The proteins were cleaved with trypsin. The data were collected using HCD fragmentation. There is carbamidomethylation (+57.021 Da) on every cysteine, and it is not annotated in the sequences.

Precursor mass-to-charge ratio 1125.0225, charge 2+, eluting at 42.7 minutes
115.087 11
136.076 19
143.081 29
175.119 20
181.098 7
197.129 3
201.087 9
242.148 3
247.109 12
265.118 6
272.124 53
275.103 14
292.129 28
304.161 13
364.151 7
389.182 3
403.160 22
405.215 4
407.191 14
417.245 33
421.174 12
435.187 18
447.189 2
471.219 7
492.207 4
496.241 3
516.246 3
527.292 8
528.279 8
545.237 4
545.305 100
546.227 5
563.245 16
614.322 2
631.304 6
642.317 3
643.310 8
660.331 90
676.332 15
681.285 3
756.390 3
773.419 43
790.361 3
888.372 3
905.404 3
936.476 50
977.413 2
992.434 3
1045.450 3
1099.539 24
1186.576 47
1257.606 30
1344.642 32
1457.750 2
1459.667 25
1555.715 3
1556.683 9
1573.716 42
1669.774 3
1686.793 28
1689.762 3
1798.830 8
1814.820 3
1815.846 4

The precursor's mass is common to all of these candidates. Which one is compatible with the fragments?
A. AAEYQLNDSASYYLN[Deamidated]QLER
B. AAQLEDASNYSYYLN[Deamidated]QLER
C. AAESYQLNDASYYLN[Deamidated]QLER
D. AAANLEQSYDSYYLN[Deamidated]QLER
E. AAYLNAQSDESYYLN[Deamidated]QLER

AAEYQLNDSASYYLN[Deamidated]QLER, labeled A. Looking at matched b and y ions, we get 21 for A, 10 for B, 13 for C, 10 for D and 10 for E.

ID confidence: 99%
Interpreted peaks:
a2	115.087
immonium Y	136.076
b2	143.081
y1	175.119
int AE	201.087
int QL	242.148
b3	272.124
int YQ	292.129
y2	304.161
int AEY	364.151
int EYQ-H2O	403.160
int YQL	405.215
a4	407.191
y3	417.245
int EYQ	421.174
b4	435.187
int QLND	471.219
int AEYQ	492.207
y4-H2O	527.292
y4-NH3	528.279
b5-H2O	545.237
y4	545.305
b5	563.245
y5-H2O	642.317
y5-NH3	643.310
y5	660.331
b6	676.332
y6-NH3	756.390
y6	773.419
b8-NH3	888.372
b8	905.404
y7	936.476
b9	992.434
b10-H2O	1045.450
y8	1099.539
y9	1186.576
y10	1257.606
y11	1344.642
y12	1459.667
y13-H2O	1555.715
y13-NH3	1556.683
y13	1573.716
y14-NH3	1669.774
y14	1686.793